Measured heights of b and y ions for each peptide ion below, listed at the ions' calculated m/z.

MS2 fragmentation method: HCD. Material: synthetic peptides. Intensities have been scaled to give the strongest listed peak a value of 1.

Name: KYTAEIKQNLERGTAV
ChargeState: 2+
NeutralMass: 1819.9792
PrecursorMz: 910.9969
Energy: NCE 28
ms2:
  - {Mz: 292.166, rel: 0.093, ion: "b2"}
  - {Mz: 393.213, rel: 0.108, ion: "b3"}
  - {Mz: 464.250, rel: 0.126, ion: "b4"}
  - {Mz: 503.294, rel: 0.269, ion: "y5"}
  - {Mz: 593.293, rel: 0.235, ion: "b5"}
  - {Mz: 632.336, rel: 0.078, ion: "y6"}
  - {Mz: 706.377, rel: 0.524, ion: "b6"}
  - {Mz: 714.894, rel: 0.115, ion: "y13²⁺"}
  - {Mz: 737.904, rel: 0.341, ion: "b12²⁺"}
  - {Mz: 765.418, rel: 0.771, ion: "y14²⁺"}
  - {Mz: 766.415, rel: 0.165, ion: "b13²⁺"}
  - {Mz: 816.939, rel: 0.772, ion: "b14²⁺"}
  - {Mz: 834.472, rel: 0.308, ion: "b7"}
  - {Mz: 846.949, rel: 0.703, ion: "y15²⁺"}
  - {Mz: 852.457, rel: 1.000, ion: "b15²⁺"}
  - {Mz: 859.463, rel: 0.295, ion: "y8"}
  - {Mz: 962.531, rel: 0.122, ion: "b8"}
  - {Mz: 987.522, rel: 0.577, ion: "y9"}
  - {Mz: 1115.617, rel: 0.636, ion: "y10"}
  - {Mz: 1228.701, rel: 0.265, ion: "y11"}
  - {Mz: 1357.743, rel: 0.115, ion: "y12"}
  - {Mz: 1428.781, rel: 0.092, ion: "y13"}

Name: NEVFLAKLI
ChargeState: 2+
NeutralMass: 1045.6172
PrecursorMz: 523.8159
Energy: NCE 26
ms2:
  - {Mz: 132.102, rel: 0.124, ion: "y1"}
  - {Mz: 244.093, rel: 1.000, ion: "b2"}
  - {Mz: 245.186, rel: 0.117, ion: "y2"}
  - {Mz: 343.161, rel: 0.631, ion: "b3"}
  - {Mz: 352.739, rel: 0.035, ion: "y6²⁺"}
  - {Mz: 373.281, rel: 0.176, ion: "y3"}
  - {Mz: 444.318, rel: 0.229, ion: "y4"}
  - {Mz: 490.230, rel: 0.072, ion: "b4"}
  - {Mz: 557.402, rel: 0.275, ion: "y5"}
  - {Mz: 603.314, rel: 0.047, ion: "b5"}
  - {Mz: 674.351, rel: 0.063, ion: "b6"}
  - {Mz: 704.471, rel: 0.883, ion: "y6"}
  - {Mz: 802.446, rel: 0.041, ion: "b7"}
  - {Mz: 803.539, rel: 0.561, ion: "y7"}
  - {Mz: 915.530, rel: 0.079, ion: "b8"}

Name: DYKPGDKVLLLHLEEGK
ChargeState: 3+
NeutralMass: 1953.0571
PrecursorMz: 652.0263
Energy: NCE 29
ms2:
  - {Mz: 147.113, rel: 0.037, ion: "y1"}
  - {Mz: 204.134, rel: 0.153, ion: "y2"}
  - {Mz: 279.098, rel: 0.043, ion: "b2"}
  - {Mz: 333.177, rel: 0.057, ion: "y3"}
  - {Mz: 356.685, rel: 0.065, ion: "y6²⁺"}
  - {Mz: 407.193, rel: 0.029, ion: "b3"}
  - {Mz: 413.227, rel: 0.041, ion: "y7²⁺"}
  - {Mz: 452.232, rel: 0.026, ion: "b8²⁺"}
  - {Mz: 462.219, rel: 0.069, ion: "y4"}
  - {Mz: 469.769, rel: 0.021, ion: "y8²⁺"}
  - {Mz: 504.245, rel: 0.015, ion: "b4"}
  - {Mz: 508.774, rel: 0.031, ion: "b9²⁺"}
  - {Mz: 526.311, rel: 0.045, ion: "y9²⁺"}
  - {Mz: 561.267, rel: 0.007, ion: "b5"}
  - {Mz: 565.316, rel: 0.024, ion: "b10²⁺"}
  - {Mz: 575.304, rel: 0.111, ion: "y5"}
  - {Mz: 575.845, rel: 0.018, ion: "y10²⁺"}
  - {Mz: 621.858, rel: 0.018, ion: "b11²⁺"}
  - {Mz: 639.893, rel: 0.037, ion: "y11²⁺"}
  - {Mz: 676.294, rel: 0.023, ion: "b6"}
  - {Mz: 690.388, rel: 0.030, ion: "b12²⁺"}
  - {Mz: 697.406, rel: 0.010, ion: "y12²⁺"}
  - {Mz: 712.362, rel: 0.219, ion: "y6"}
  - {Mz: 725.917, rel: 0.047, ion: "y13²⁺"}
  - {Mz: 746.930, rel: 0.023, ion: "b13²⁺"}
  - {Mz: 774.443, rel: 1.000, ion: "y14²⁺"}
  - {Mz: 804.389, rel: 0.027, ion: "b7"}
  - {Mz: 811.451, rel: 0.032, ion: "b14²⁺"}
  - {Mz: 825.446, rel: 0.155, ion: "y7"}
  - {Mz: 838.491, rel: 0.094, ion: "y15²⁺"}
  - {Mz: 875.972, rel: 0.056, ion: "b15²⁺"}
  - {Mz: 903.457, rel: 0.015, ion: "b8"}
  - {Mz: 904.483, rel: 0.026, ion: "b16²⁺"}
  - {Mz: 938.531, rel: 0.099, ion: "y8"}
  - {Mz: 1016.541, rel: 0.013, ion: "b9"}
  - {Mz: 1051.615, rel: 0.097, ion: "y9"}
  - {Mz: 1129.625, rel: 0.011, ion: "b10"}
  - {Mz: 1150.683, rel: 0.036, ion: "y10"}
  - {Mz: 1242.709, rel: 0.010, ion: "b11"}
  - {Mz: 1278.778, rel: 0.009, ion: "y11"}

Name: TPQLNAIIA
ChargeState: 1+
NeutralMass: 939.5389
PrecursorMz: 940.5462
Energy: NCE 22
ms2:
  - {Mz: 199.108, rel: 0.003, ion: "b2"}
  - {Mz: 203.139, rel: 0.001, ion: "y2"}
  - {Mz: 327.166, rel: 0.020, ion: "b3"}
  - {Mz: 440.250, rel: 0.118, ion: "b4"}
  - {Mz: 501.303, rel: 0.007, ion: "y5"}
  - {Mz: 554.293, rel: 0.122, ion: "b5"}
  - {Mz: 614.387, rel: 0.020, ion: "y6"}
  - {Mz: 625.330, rel: 0.396, ion: "b6"}
  - {Mz: 738.414, rel: 1.000, ion: "b7"}
  - {Mz: 742.446, rel: 0.035, ion: "y7"}
  - {Mz: 839.499, rel: 0.016, ion: "y8"}
  - {Mz: 851.499, rel: 0.758, ion: "b8"}

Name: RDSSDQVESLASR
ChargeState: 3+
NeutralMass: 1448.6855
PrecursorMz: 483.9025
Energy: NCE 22
ms2:
  - {Mz: 175.119, rel: 0.029, ion: "y1"}
  - {Mz: 223.640, rel: 0.034, ion: "y4²⁺"}
  - {Mz: 262.151, rel: 0.137, ion: "y2"}
  - {Mz: 267.156, rel: 0.038, ion: "y5²⁺"}
  - {Mz: 272.135, rel: 0.003, ion: "b2"}
  - {Mz: 281.117, rel: 0.021, ion: "b5²⁺"}
  - {Mz: 331.677, rel: 0.042, ion: "y6²⁺"}
  - {Mz: 333.188, rel: 0.391, ion: "y3"}
  - {Mz: 345.146, rel: 0.210, ion: "b6²⁺"}
  - {Mz: 359.167, rel: 0.013, ion: "b3"}
  - {Mz: 381.211, rel: 0.054, ion: "y7²⁺"}
  - {Mz: 394.680, rel: 0.225, ion: "b7²⁺"}
  - {Mz: 446.199, rel: 0.047, ion: "b4"}
  - {Mz: 446.272, rel: 0.189, ion: "y4"}
  - {Mz: 459.202, rel: 0.136, ion: "b8²⁺"}
  - {Mz: 502.718, rel: 0.062, ion: "b9²⁺"}
  - {Mz: 533.304, rel: 0.736, ion: "y5"}
  - {Mz: 559.260, rel: 0.006, ion: "b10²⁺"}
  - {Mz: 561.226, rel: 0.201, ion: "b5"}
  - {Mz: 594.778, rel: 0.015, ion: "b11²⁺"}
  - {Mz: 662.347, rel: 0.868, ion: "y6"}
  - {Mz: 689.285, rel: 1.000, ion: "b6"}
  - {Mz: 761.415, rel: 0.144, ion: "y7"}
  - {Mz: 788.353, rel: 0.309, ion: "b7"}
  - {Mz: 917.396, rel: 0.058, ion: "b8"}
  - {Mz: 1004.428, rel: 0.038, ion: "b9"}

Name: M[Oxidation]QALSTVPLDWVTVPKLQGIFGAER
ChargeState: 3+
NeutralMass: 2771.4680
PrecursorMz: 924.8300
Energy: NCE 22
ms2:
  - {Mz: 175.119, rel: 0.047, ion: "y1"}
  - {Mz: 276.101, rel: 0.610, ion: "b2"}
  - {Mz: 347.138, rel: 0.688, ion: "b3"}
  - {Mz: 432.220, rel: 0.129, ion: "y4"}
  - {Mz: 460.222, rel: 0.553, ion: "b4"}
  - {Mz: 547.254, rel: 0.132, ion: "b5"}
  - {Mz: 608.346, rel: 0.075, ion: "y11²⁺"}
  - {Mz: 648.302, rel: 0.035, ion: "b6"}
  - {Mz: 747.371, rel: 0.162, ion: "b7"}
  - {Mz: 749.394, rel: 0.042, ion: "y7"}
  - {Mz: 850.978, rel: 0.062, ion: "y15²⁺"}
  - {Mz: 877.453, rel: 0.051, ion: "y8"}
  - {Mz: 957.507, rel: 0.037, ion: "b9"}
  - {Mz: 1013.560, rel: 1.000, ion: "y18²⁺"}
  - {Mz: 1063.094, rel: 0.253, ion: "y19²⁺"}
  - {Mz: 1113.618, rel: 0.450, ion: "y20²⁺"}
  - {Mz: 1157.134, rel: 0.908, ion: "y21²⁺"}
  - {Mz: 1213.676, rel: 0.500, ion: "y22²⁺"}
  - {Mz: 1215.684, rel: 0.176, ion: "y11"}
  - {Mz: 1249.194, rel: 0.384, ion: "y23²⁺"}